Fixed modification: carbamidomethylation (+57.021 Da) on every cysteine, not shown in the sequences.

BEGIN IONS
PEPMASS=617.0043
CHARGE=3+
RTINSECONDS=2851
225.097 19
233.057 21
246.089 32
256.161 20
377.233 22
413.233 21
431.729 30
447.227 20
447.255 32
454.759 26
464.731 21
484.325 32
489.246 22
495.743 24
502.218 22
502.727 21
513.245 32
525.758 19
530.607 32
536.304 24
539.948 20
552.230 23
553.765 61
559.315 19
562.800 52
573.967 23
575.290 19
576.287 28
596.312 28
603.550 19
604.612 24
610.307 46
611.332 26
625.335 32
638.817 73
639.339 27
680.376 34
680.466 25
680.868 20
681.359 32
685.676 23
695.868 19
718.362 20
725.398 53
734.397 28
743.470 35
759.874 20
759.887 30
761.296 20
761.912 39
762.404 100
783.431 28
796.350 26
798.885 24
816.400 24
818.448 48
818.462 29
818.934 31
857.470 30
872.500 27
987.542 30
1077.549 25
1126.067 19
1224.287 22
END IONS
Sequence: HFVEVLHDEIGLEAIK
Conf.: 0.99
Monoisotopic mass: 1847.9781 Da
Error: +7.0 ppm
Bonds covered: 8 of 15
Source protein: H(2):CoB-CoM heterodisulfide,ferredoxin reductase subunit B (NEF87_003525, A0ABY6HV07)
Fragment assignments: {"743.470": "y7", "872.500": "y8", "987.542": "y9", "562.800": "y10(2+)", "513.245": "b4", "725.398": "b6", "431.729": "b7(2+)", "489.246": "b8(2+)", "553.765": "b9(2+)", "610.307": "b10(2+)", "638.817": "b11(2+)", "759.887": "b13(2+)", "611.332": "p-17(3+)"}

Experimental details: Sample species: Candidatus Lokiarchaeum ossiferum. Experimental condition: material: formaldehyde-crosslinked cell lysate; treatment: IgG beads (control); extract: immunoprecipitation, on-bead digest. The proteins were cleaved with trypsin. Source instrument: timsTOF HT.